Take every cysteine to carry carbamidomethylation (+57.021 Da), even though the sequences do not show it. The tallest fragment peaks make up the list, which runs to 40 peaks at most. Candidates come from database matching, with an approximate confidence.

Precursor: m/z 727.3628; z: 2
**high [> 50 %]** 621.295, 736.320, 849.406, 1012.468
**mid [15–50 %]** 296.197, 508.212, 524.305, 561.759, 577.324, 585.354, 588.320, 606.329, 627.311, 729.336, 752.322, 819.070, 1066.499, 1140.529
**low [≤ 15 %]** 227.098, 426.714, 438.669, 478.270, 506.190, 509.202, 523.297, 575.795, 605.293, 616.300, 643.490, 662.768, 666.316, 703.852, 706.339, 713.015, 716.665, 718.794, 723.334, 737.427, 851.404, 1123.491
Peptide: LSLQYLDLSCNK
Assignment confidence: secure
Other contenders: -
PTMs: only the fixed ones | Formula: C63H104N16O21S | Share of listed intensity explained: 51% | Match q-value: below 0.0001 | Measured neutral mass: 1452.711 Da | Order not shown by the fragments: L1-S2, S9-K12
Fragment annotation:
296.197 b3-H2O
508.212 y4
561.759 y9-H2O^2+
621.295 y5
627.311 y10^2+
736.320 y6
849.406 y7
1012.468 y8
1123.491 y9-NH3
1140.529 y9

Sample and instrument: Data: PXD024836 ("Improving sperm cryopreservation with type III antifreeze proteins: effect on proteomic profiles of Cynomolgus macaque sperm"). The sample: organism: Macaca fascicularis; material: sperm. Proteolysis: trypsin. Instrument for these spectra: timsTOF Pro.